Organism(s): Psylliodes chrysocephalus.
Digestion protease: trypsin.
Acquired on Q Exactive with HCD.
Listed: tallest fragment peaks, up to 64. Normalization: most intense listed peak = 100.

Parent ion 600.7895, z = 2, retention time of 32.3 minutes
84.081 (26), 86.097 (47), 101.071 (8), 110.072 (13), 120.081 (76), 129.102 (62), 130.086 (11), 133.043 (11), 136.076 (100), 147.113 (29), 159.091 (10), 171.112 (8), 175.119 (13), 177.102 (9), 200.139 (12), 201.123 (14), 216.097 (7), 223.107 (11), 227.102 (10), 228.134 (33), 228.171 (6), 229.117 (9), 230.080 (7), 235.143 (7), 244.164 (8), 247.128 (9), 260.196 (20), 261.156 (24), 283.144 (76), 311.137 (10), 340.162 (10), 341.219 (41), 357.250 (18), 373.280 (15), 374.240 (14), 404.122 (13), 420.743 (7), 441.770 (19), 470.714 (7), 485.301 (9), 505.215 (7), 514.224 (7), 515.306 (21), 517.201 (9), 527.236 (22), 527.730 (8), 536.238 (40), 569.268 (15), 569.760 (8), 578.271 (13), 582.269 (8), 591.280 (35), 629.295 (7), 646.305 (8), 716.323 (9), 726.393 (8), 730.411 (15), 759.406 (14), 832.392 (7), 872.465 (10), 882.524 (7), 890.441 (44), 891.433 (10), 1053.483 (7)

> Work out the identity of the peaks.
[(147.113, "y1 +K"), (261.156, "y2 +N"), (374.240, "y3 +L"), (244.164, "y4^2 +I"), (730.411, "y6 +DQ"), (890.441, "y7 +C[Carbamidomethyl]"), (311.137, "b2 +FY"), (129.102, "y1-H2O"), (130.086, "y1-NH3"), (283.144, "a2"), (341.219, "internal ILN"), (404.122, "internal C[Carbamidomethyl]DQ"), (84.081, "immonium K-NH3"), (86.097, "immonium L/I"), (101.071, "immonium Q"), (120.081, "immonium F"), (133.043, "immonium C(cam)"), (136.076, "immonium Y")]

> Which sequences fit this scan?
FYC[Carbamidomethyl]DQILNK
Est. probability: 99%

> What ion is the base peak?
The ion observed at m/z 136.076 is immonium Y. It represents the immonium ion of tyrosine.

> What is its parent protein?
Apoptosis inhibitor 5 (PSYICH_LOCUS1230, A0A9P0CBN5), residues 268 to 276.